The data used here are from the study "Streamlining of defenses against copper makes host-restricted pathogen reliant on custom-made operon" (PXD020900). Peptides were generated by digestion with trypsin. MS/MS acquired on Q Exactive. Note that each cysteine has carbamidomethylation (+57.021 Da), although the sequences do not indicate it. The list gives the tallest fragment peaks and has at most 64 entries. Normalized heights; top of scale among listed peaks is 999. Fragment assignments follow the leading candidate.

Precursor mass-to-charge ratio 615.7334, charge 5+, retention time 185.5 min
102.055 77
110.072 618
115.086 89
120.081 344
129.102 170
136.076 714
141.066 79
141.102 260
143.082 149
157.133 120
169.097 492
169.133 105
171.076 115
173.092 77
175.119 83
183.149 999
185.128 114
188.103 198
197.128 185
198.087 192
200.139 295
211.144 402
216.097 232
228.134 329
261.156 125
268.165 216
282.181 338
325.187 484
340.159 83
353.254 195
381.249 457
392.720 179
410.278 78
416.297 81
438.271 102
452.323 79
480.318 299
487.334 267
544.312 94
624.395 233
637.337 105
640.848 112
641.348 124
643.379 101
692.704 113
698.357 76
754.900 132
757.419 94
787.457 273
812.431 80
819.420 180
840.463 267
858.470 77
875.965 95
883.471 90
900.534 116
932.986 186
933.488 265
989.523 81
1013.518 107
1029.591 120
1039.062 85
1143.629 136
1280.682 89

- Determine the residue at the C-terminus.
  Residue: lysine (K).

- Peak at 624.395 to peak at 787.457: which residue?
  Between the peaks lies a gap of 163.062, matching tyrosine (Y), for which the residue mass is 163.063.

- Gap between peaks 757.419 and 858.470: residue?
  The distance between the peaks is 101.051, which fits the residue mass of threonine (T), 101.048.

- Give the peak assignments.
  416.297 (y3) | 487.334 (y4) | 624.395 (y5) | 787.457 (y6) | 900.534 (y7) | 1029.591 (y8) | 1143.629 (y9) | 1280.682 (y10) | 640.848 (y10(2+)) | 698.357 (y11(2+)) | 754.900 (y12(2+)) | 819.420 (y13(2+)) | 875.965 (y14(2+)) | 932.986 (y15(2+)) | 989.523 (y16(2+)) | 197.128 (b2) | 268.165 (b3) | 381.249 (b4) | 480.318 (b5) | 643.379 (b6) | 757.419 (b8) | 858.470 (b9) | 129.102 (y1-H2O) | 200.139 (y3-NH3(2+)) | 840.463 (b9-H2O) | 169.133 (a2) | 353.254 (a4) | 452.323 (a5) | 115.086 (internal AA-CO) | 141.102 (internal PA-CO) | 143.082 (internal AA) | 157.133 (internal AI-CO) | 169.097 (internal PA) | 173.092 (internal TA) | 183.149 (internal PL-CO) | 185.128 (internal AI) | 198.087 (internal GGT-H2O) | 211.144 (internal PL) | 216.097 (internal GGT) | 228.134 (internal LN) | 282.181 (internal PAI) | 325.187 (internal PLN) | 438.271 (internal PLNI) | 544.312 (internal PAIVY) | 102.055 (immonium E) | 110.072 (immonium H) | 136.076 (immonium Y) | 641.348 (y10(2+) iso1) | 933.488 (y15(2+) iso1)

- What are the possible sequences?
  VPAIVYGGTAAPLNIELDHNEIYHALRK
Probability: 0.99

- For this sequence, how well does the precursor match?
  The theoretical value, m/z 615.7343, yields a relative error of -1.4 ppm.